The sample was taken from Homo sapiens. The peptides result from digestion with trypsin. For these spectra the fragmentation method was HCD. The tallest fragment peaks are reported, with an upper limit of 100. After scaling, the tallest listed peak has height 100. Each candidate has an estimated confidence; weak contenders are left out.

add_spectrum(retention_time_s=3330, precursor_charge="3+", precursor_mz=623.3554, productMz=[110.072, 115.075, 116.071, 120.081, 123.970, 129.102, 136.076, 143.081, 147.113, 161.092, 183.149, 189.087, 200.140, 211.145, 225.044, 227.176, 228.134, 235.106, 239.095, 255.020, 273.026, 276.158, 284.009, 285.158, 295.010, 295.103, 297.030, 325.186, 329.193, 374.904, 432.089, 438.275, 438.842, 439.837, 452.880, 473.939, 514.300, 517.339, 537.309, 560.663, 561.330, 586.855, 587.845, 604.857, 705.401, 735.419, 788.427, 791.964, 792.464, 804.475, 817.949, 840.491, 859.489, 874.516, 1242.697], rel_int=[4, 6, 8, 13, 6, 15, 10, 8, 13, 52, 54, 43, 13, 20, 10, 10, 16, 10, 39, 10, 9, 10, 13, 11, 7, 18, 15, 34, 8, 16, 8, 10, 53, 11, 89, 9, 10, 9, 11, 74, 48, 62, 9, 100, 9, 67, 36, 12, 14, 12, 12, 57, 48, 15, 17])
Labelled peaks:
- 147.113: y(1) +K
- 276.158: y(2) +Q[Deamidated]
- 517.339: y(4) +LK
- 859.489: y(7) +NDL
- 1242.697: y(11)
- 735.419: y(13)++ +NL
- 791.964: y(14)++ +I
- 840.491: y(15)++ +P
- 560.663: y(15)+++
- 189.087: b(2) +TS
- 129.102: y(1)-H2O
- 161.092: a(2)
- 285.158: internal NLG
- 325.186: internal PIN
- 438.275: internal PINL
- 792.464: y(14)++ M+1
Peptide candidates: {"TSPINLGLNVNDLLKQ[Deamidated]K": "highly likely, 95%", "TSPINLGLNVN[Deamidated]DLLKQK": "less likely, 5%"}
Molecular formula: C82H142N22O27
Theoretical neutral mass: 1867.0415 Da
Mass error: +1.5 ppm
Matched intensity: 37%
Bond coverage: 8 of 16
From protein: Protein Tob1 (TOB1, P50616)
Protein's organism: Homo sapiens
Order taken from the database: T1-S2, N5-L6, G7-V10, N11-L13, L14-K15